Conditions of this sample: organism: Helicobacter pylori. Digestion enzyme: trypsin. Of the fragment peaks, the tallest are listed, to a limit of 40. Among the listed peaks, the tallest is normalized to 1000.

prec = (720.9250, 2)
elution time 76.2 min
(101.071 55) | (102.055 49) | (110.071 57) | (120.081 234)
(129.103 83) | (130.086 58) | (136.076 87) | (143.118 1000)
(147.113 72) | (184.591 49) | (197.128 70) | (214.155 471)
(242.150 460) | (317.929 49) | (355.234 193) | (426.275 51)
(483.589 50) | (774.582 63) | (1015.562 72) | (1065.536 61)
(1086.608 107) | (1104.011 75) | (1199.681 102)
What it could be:
  (cam)-IALASQLLENALK (prob. 35%)
Precursor neutral mass: 1439.835 Da
Peak labels:
mz,ion
101.071,imm. Q
102.055,imm. E
129.103,y1-H2O
130.086,y1-NH3
143.118,a1
147.113,y1
214.155,a2
242.150,b2
355.234,b3
426.275,b4
1015.562,y9
1086.608,y10
1199.681,y11